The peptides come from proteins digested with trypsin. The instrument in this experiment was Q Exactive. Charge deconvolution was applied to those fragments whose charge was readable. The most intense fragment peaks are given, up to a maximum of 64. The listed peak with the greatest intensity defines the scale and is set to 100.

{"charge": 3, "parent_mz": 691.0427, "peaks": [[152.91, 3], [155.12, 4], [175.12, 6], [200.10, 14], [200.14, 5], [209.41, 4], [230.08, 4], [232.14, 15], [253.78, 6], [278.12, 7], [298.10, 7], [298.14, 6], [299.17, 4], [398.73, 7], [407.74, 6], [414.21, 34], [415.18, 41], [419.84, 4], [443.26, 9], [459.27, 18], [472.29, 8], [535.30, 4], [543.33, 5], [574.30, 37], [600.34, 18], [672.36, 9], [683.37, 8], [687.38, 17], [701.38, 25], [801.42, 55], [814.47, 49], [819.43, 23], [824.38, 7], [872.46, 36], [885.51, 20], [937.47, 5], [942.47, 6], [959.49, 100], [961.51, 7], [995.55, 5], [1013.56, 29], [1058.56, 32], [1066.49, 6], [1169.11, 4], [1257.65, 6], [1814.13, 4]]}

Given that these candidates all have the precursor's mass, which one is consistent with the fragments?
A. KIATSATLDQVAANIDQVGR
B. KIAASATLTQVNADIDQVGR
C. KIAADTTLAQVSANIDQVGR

The answer is C, KIAADTTLAQVSANIDQVGR.

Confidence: 0.99
Assignments: 175.12 y1 | 200.10 internal AQ | 232.14 y2 | 299.17 internal AQV | 398.73 b8-18^2 | 407.74 b8^2 | 443.26 b9^2 | 459.27 y4 | 574.30 y5 | 600.34 b6 | 683.37 b7-18 | 687.38 y6 | 701.38 b7 | 801.42 y7 | 814.47 b8 | 872.46 y8 | 885.51 b9 | 942.47 y9-17 | 959.49 y9 | 995.55 b10-18 | 1013.56 b10 | 1058.56 y10 | 1257.65 y12